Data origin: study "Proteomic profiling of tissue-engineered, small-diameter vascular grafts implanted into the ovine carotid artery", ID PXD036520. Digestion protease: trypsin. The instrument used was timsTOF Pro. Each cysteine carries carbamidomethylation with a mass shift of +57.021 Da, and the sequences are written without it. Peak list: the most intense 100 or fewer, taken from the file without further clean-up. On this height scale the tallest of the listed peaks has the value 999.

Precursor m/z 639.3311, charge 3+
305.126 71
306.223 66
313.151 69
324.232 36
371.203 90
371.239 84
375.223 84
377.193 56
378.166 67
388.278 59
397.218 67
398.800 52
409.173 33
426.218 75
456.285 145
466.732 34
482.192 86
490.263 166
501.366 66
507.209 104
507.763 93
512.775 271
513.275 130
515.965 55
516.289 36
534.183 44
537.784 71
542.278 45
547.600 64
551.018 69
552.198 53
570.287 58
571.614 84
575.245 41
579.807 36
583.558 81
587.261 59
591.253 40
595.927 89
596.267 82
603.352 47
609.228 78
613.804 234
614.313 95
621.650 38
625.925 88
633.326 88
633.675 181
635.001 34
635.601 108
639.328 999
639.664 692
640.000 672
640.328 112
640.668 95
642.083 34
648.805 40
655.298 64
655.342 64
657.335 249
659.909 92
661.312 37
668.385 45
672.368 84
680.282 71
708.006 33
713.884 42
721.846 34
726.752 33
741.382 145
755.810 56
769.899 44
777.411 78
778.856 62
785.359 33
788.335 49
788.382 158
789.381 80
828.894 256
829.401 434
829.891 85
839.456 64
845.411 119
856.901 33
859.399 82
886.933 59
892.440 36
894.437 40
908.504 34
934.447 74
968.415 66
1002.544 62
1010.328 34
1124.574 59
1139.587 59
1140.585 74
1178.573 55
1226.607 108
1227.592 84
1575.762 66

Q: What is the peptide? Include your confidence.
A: KVLDSFSN(deam)GVQHLDDLK
How sure: very strong, 98%

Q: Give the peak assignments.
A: 324.232 b3-17; 375.223 y3; 426.218 y7-17^2; 456.285 b4; 512.775 y9^2; 513.275 y9^2 iso1; 570.287 y10^2; 613.804 y11^2; 633.326 precursor-18^3; 639.328 precursor^3; 639.664 precursor^3 iso1; 640.000 precursor^3 iso2; 640.328 precursor^3 iso3; 648.805 b12-17^2; 657.335 b12^2; 672.368 b6-18; 721.846 y13-18^2; 777.411 b7; 788.382 y14^2; 828.894 b15^2; 829.401 b15^2 iso1; 892.440 b8; 894.437 y16^2; 1139.587 y10; 1140.585 y10 iso1; 1226.607 y11

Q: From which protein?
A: Hemoglobin subunit beta-C (HBBC, P68056), residues 62 to 78; number of other genes with the same peptide: 3.

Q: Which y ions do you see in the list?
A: y3, y9, y10, y11, y14 and y16.

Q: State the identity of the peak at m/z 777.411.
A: m/z 777.411 = b7; the first 7 residues (KVLDSFS), charge 1+.

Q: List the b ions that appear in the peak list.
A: b4, b7, b8, b12 and b15.